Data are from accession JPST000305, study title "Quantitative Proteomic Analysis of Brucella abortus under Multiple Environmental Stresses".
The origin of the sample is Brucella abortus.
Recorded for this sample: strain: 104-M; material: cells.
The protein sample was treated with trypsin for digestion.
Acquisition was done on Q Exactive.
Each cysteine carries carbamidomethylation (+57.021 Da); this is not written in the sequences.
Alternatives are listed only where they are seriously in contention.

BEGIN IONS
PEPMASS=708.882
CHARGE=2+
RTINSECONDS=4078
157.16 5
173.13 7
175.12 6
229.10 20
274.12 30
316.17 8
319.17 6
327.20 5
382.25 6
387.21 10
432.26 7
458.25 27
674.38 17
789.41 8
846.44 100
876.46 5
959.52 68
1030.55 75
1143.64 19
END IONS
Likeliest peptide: AAMLAIGDELLSGR
Estimated confidence: 99%
PTMs: none
Calculated monoisotopic mass: 1415.7442 Da
Bond coverage: 9 of 13
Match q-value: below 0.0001
Protein: CinA-related protein (BruAb1_1053, Q57D83)
Residues: 11-24
Protein's organism: Brucella abortus
Peak labels: 175.12 [y(1)], 319.17 [y(3)], 432.26 [y(4)], 674.38 [y(6)], 789.41 [y(7)], 846.44 [y(8)], 959.52 [y(9)], 1030.55 [y(10)], 1143.64 [y(11)], 274.12 [b(3)], 387.21 [b(4)], 458.25 [b(5)], 316.17 [int(AML)]